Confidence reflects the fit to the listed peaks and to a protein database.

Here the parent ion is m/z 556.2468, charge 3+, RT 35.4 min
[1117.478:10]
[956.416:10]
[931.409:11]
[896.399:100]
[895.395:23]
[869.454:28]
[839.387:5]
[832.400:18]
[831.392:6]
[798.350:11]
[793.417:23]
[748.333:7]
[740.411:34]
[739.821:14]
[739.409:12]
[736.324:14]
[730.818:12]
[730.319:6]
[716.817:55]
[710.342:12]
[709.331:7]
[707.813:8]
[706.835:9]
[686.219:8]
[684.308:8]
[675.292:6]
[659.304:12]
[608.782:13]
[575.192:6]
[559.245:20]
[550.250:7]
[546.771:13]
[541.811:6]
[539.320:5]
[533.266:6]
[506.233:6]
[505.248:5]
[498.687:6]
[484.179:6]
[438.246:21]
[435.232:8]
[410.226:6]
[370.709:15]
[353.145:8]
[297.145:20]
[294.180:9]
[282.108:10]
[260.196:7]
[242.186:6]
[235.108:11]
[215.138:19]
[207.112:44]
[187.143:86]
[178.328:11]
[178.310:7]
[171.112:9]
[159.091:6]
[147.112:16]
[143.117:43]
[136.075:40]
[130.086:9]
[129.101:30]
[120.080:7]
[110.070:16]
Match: AYDTVWGERC[+47.9847]PGHK [good, 85%]; anything else [speculative, 15%]
Modifications: trioxidation on C10; Mass error: -1.2 ppm; Explained intensity: 34%; Bond coverage: 8 of 13; Order not shown by the fragments: G7-C10, P11-H13
What each peak is: {"147.11": "y1", "438.25": "y4", "931.41": "y8", "1117.48": "y9", "559.25": "y9(2+)", "608.78": "y10(2+)", "659.30": "y11(2+)", "716.82": "y12(2+)", "798.35": "y13(2+)", "235.11": "b2", "550.25": "b5", "736.32": "b6", "129.10": "y1-H2O", "130.09": "y1-NH3", "707.81": "y12-H2O(2+)", "207.11": "a2", "110.07": "Imm-H", "136.08": "Imm-Y", "159.09": "Imm-W"}

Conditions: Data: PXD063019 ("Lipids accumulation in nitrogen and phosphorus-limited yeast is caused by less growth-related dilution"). Species in the dataset: Yarrowia lipolytica and Rhodotorula toruloides. Experimental condition: strain: IFO0880; material: cells; method: label-free data-dependent acquisition, Orbitrap Fusion Lumos. The peptides come from proteins digested with trypsin. Fragmentation mode: HCD.